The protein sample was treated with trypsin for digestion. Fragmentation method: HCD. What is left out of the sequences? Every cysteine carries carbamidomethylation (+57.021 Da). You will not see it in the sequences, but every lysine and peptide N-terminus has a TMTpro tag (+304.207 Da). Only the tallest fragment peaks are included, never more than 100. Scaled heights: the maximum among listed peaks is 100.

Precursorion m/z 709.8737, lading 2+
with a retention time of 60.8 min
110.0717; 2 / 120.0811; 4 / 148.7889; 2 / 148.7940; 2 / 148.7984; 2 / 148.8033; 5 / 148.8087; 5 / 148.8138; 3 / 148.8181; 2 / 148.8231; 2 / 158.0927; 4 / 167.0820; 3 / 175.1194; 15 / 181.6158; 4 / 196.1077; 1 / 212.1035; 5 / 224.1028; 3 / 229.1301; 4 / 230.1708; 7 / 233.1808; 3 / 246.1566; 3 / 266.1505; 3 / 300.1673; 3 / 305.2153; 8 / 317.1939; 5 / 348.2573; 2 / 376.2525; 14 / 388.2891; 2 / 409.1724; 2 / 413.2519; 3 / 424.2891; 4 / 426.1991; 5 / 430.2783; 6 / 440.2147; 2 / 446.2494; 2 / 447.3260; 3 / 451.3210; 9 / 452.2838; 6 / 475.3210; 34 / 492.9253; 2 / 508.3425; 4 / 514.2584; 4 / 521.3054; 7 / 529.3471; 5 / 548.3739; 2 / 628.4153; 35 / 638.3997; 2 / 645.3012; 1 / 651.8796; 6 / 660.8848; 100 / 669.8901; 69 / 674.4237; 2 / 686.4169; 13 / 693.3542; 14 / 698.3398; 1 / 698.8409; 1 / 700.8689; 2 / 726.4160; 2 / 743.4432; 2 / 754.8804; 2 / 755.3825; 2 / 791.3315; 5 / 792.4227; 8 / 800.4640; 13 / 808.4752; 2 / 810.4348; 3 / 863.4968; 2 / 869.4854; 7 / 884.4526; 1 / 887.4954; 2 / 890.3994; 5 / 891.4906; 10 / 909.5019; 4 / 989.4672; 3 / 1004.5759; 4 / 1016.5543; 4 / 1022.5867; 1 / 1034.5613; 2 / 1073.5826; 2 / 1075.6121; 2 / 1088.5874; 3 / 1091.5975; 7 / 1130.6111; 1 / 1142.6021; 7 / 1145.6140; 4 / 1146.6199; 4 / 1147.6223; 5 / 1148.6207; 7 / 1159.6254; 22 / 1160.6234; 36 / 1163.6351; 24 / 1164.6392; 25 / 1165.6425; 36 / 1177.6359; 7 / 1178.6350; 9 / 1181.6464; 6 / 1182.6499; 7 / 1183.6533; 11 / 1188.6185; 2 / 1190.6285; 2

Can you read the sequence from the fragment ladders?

The 2+ precursor ion, m/z 709.8737, has neutral mass 1417.733 Da.

y ions read from the C-terminal end; the starting point is water plus a proton (19.018):
y1 175.1194: +156.1016 = R
y2 246.1566: +71.0372 = A
y3 317.1939: +71.0373 = A
y4 430.2783: +113.0844 = L/I
y5 529.3471: +99.0688 = V
y6 628.4153: +99.0682 = V
y7 743.4432: +115.0279 = D
y8 800.4640: +57.0208 = G
Last y ion to whole peptide (MH+): 618.28 = an unassigned stretch

b ladder, starting at 1.007 for a proton, read from the N-terminus:
b1 452.2838: +451.2765 = F with the terminal +304.21
b? 791.3315: +339.0477 = an unassigned stretch
b? 890.3994: +99.0679 = V
b? 989.4672: +99.0678 = V

Between the cleavages of b 452.2838 and y 800.4640, by the precursor mass: 167.00 = S(+79.97)

The spectrum matches FS(+79.97)GDVVLAAR, whose calculated mass is 1417.729 Da. The mass differences alone cannot distinguish L from I.

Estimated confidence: 99%
Peak identities:
Imm-F 120.0811
y_1-NH3 158.0927
y_1 175.1194
y_2-NH3 229.1301
y_2 246.1566
y_3-NH3 300.1673
whole tag 305.2153
y_3 317.1939
y_4-NH3 413.2519
a_1 424.2891
y_4 430.2783
b_1 452.2838
b_2-H3PO4 521.3054
y_5 529.3471
y_6 628.4153
parent-H3PO4^2 660.8848
b_4-H3PO4 693.3542
parent-H2O^2 700.8689
y_7-NH3 726.4160
y_7 743.4432
b_4 791.3315
b_5-H3PO4 792.4227
y_8 800.4640
y_9-H3PO4 869.4854
b_5 890.3994
b_6-H3PO4 891.4906
b_6 989.4672
b_7-H3PO4 1004.5759
b_8-H3PO4 1075.6121